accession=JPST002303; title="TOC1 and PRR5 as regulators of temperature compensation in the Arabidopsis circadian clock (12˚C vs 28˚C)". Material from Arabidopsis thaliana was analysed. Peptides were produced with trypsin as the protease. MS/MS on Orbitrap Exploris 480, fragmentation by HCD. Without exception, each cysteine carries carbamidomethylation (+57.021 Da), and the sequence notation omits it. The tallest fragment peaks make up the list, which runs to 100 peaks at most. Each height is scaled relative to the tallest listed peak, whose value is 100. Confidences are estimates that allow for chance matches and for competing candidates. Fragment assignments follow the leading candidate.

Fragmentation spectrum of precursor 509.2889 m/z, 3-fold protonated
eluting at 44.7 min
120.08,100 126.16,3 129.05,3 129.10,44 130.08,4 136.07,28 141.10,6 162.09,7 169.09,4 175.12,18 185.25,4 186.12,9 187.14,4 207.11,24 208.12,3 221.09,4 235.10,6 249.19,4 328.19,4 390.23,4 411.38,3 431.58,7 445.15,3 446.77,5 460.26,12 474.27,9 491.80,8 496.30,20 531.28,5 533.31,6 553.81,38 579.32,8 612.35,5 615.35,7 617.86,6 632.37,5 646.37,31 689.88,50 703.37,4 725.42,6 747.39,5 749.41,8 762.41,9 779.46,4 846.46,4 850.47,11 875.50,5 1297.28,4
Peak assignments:
| m/z | ion |
|---|---|
| 120.08 | immonium F |
| 175.12 | y1 |
| 186.12 | internal GK |
| 207.11 | a2 |
| 235.10 | b2 |
| 390.23 | y6 2+ |
| 446.77 | y7 2+ |
| 460.26 | y12 3+ |
| 496.30 | y8 2+ |
| 533.31 | y4 |
| 553.81 | y9 2+ |
| 615.35 | y5-NH3 |
| 617.86 | y10 2+ |
| 646.37 | y11 2+ |
| 689.88 | y12 2+ |
| 747.39 | b7 |
| 762.41 | y6-NH3 |
| 875.50 | y7-NH3 |
Potential peptides:
#1 FSGKDVIFVTTRR (confidence 99%)
Elemental formula: C69H112N20O19 | Precursor mass error: +2.4 ppm | Bonds covered: 9 of 12 | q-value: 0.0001 | Precursor neutral mass: 1524.845 Da | Residues whose order the peaks leave open: F8-V9, T10-R12